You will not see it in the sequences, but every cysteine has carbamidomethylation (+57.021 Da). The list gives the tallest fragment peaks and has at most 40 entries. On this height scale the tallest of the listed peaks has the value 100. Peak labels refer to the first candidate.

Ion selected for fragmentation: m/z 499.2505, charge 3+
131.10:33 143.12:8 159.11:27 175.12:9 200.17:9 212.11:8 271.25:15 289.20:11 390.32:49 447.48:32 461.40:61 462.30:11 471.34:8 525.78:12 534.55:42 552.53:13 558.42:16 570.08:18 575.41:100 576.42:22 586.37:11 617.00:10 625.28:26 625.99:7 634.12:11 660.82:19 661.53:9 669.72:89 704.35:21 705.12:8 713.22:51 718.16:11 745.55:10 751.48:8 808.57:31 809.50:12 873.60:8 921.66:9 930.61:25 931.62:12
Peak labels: 175.12 y1 +R | 289.20 y2 +N | 390.32 y3 +T | 461.40 y4 +A | 575.41 y5 +N | 745.55 y7 +GL | 873.60 y9 +GA | 930.61 y10 +G | 534.55 y11++ +H | 570.08 y12++ +A | 634.12 y13++ +Q | 669.72 y14++ +A | 713.22 y15++ +S | 159.11 b2 +AS | 751.48 b9 | 808.57 b10 +G | 921.66 b11 +L | 661.53 b15++ | 271.25 y2-H2O | 558.42 y5-NH3 | 212.11 b3-H2O | 131.10 a2 | 462.30 y4 isotope | 576.42 y5 isotope | 809.50 b10 isotope | 931.62 y10 isotope
Sequences that fit: {"ASAQAHGGAGLNATNR": "almost certain, 99%"}
PTMs: none | Molecular formula: C59H98N24O22 | Calculated monoisotopic mass: 1494.7288 Da | Precursor mass error: +0.6 ppm | Bonds covered: 14 of 15 | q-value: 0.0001 | Protein's organism: Methylorubrum extorquens | Measured neutral mass: 1494.730 Da | Order not shown by the fragments: G8-A9

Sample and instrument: The sample was sourced from Methylorubrum extorquens PA1. Protease for the digest: trypsin. Instrument used: Orbitrap Fusion. Fragmentation used: HCD. Fragment tolerance: 0.5 m/z.